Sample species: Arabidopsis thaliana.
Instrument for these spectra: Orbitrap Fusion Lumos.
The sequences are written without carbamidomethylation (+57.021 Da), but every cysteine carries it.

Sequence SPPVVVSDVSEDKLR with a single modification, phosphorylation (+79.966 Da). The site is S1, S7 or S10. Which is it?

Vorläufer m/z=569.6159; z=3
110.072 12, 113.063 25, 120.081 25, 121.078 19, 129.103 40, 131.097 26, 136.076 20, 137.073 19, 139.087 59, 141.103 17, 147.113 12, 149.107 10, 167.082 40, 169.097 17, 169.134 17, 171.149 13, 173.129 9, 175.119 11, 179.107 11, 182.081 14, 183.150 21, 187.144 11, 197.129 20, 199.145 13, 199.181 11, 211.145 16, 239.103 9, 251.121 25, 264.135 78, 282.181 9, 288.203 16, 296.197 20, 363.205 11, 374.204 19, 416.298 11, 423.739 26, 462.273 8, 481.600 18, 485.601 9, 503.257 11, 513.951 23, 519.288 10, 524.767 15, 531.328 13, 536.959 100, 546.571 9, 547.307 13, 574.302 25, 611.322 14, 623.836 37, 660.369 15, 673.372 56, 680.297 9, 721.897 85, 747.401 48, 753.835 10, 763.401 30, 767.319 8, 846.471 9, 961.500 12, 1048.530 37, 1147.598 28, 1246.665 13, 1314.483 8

Modification at S1 explains y11(2+) at 623.836, y12(2+) at 673.372 and y13(2+) at 721.897; modification at S7 does not. Evidence: y12(2+) at 673.372, y13(2+) at 721.897 and y6 at 747.401. Fits S1. Does not fit S10. Site assignment: S1 (S(ph)PPVVVSDVSEDKLR).

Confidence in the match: 0.99
Fragment annotation: [(167.082, "b2-98"), (169.134, "int PV-28"), (171.149, "int VV-28"), (175.119, "y1"), (197.129, "int PV"), (199.145, "int VV"), (264.135, "b3-98"), (288.203, "y2"), (296.197, "int PVV"), (363.205, "b4-98"), (374.204, "y6(2+)"), (416.298, "y3"), (423.739, "y7(2+)"), (462.273, "b5-98"), (481.600, "y13(3+)"), (513.951, "y14(3+)"), (524.767, "y9(2+)"), (531.328, "y4"), (536.959, "prec-98(3+)"), (574.302, "y10(2+)"), (623.836, "y11(2+)"), (660.369, "y5"), (673.372, "y12(2+)"), (721.897, "y13(2+)"), (747.401, "y6"), (763.401, "b8-98"), (846.471, "y7"), (961.500, "y8"), (1048.530, "y9"), (1147.598, "y10"), (1246.665, "y11")]